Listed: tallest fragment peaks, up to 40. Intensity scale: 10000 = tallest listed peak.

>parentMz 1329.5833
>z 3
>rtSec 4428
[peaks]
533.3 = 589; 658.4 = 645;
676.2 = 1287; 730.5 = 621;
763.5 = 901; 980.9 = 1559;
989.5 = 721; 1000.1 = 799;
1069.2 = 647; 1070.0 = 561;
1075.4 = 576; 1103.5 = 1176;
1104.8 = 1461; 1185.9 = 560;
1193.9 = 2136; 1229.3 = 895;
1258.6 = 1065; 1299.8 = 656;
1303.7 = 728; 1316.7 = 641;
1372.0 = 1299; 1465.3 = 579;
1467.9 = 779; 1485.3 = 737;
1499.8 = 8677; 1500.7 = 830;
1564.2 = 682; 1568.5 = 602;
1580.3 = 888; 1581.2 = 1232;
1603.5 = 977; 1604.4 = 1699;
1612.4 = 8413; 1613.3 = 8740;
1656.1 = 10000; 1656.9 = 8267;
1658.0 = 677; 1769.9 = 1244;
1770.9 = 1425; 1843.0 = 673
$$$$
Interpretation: DADFGGISPEPSAENLGGLAEAM[Oxidation]AEHDADLGVAN[Deamidated]DGDADR, 0.60; alternatively DADFGGISPEPSAEN[Deamidated]LGGLAEAM[Oxidation]AEHDADLGVANDGDADR, 0.05
These differ only in where the modification sits.
Fragment matches for the first candidate:
* 1656.1 = y33++
* 1612.4 = y32++ or b33++
* 1193.9 = y24++
* 980.9 = y19++
* 1104.8 = y33+++
* 1372.0 = y27++
* 676.2 = b7
* 1769.9 = y36++
* 1103.5 = y11
* 763.5 = y7 or b8
* 1229.3 = y37+++
* 989.5 = b10
* 1564.2 = y31++
* 658.4 = b7-H2O
* 1568.5 = b32-H2O++
* 533.3 = y5

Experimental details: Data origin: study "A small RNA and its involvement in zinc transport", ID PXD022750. Taxonomy: Haloferax volcanii. Cleavage enzyme: trypsin. Instrument used: LTQ Orbitrap Velos. Fragmentation used: CID. Fragments were measured at unit resolution, so match them within 0.5 m/z.